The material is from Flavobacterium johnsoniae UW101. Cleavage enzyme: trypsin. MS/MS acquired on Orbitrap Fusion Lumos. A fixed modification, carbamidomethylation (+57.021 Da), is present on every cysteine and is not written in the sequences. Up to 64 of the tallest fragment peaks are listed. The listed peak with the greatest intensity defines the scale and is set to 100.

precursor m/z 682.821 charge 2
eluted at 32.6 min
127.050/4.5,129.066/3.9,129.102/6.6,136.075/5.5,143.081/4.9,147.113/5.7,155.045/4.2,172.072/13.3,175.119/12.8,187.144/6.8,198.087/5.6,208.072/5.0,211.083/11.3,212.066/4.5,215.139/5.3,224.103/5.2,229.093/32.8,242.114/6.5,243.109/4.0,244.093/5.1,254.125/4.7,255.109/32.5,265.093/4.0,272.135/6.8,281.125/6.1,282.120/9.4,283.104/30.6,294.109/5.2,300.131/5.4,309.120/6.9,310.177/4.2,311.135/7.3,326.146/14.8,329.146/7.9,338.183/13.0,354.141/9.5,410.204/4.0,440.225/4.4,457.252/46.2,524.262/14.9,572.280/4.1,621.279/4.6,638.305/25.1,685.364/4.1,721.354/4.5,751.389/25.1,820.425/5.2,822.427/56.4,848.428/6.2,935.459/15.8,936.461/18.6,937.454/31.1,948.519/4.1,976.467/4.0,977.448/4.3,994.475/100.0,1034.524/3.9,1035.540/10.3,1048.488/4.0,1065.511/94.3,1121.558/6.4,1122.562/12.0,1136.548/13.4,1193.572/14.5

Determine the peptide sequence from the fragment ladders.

In neutral form, the 2+ precursor at m/z 682.821 has a mass of 1363.627 Da.

y ladder from the C-terminus, baseline water + proton = 19.018:
y1 175.119: +156.101 = R
y2 338.183: +163.064 = Y
y3 524.262: +186.079 = W
y4 638.305: +114.043 = N
y5 751.389: +113.084 = L/I
y6 822.427: +71.038 = A
y7 937.454: +115.027 = D
y8 994.475: +57.021 = G
y9 1065.511: +71.036 = A
y10 1136.548: +71.037 = A
y11 1193.572: +57.024 = G
From the end of the y ladder to the whole peptide (MH+): 171.06 = possibly G + N

b ions read from the N-terminal end; the starting point is a proton (1.007):
b2 172.072: +171.065 = possibly G + N
b3 229.093: +57.021 = G
b4 300.131: +71.038 = A

These steps get as far as <171.065>GAAGDALNWYR, leaving the gaps open. Each L may be isoleucine.

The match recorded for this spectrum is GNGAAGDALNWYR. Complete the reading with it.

Gap 171.065 -> GN (171.064)
The whole peptide comes to 1363.627 Da, against 1363.627 measured.

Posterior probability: 0.99
Annotated peaks:
  994.475 y8
  1065.511 y9
  822.427 y6
  229.093 b3
  937.454 y7
  283.104 b4-NH3
  638.305 y4
  751.389 y5
  524.262 y3
  1193.572 y11
  1136.548 y10
  172.072 b2
  338.183 y2
  175.119 y1
  211.083 b3-H2O
  354.141 b5-NH3
  282.120 b4-H2O
  272.135 a4
  136.075 Y immonium
  300.131 b4
  244.093 AGD internal
  143.081 AA internal
  621.279 y4-NH3
  212.066 b3-NH3
  977.448 y8-NH3
  155.045 b2-NH3
  1048.488 y9-NH3
  243.109 NGA internal
  976.467 y8-H2O
  129.066 GA internal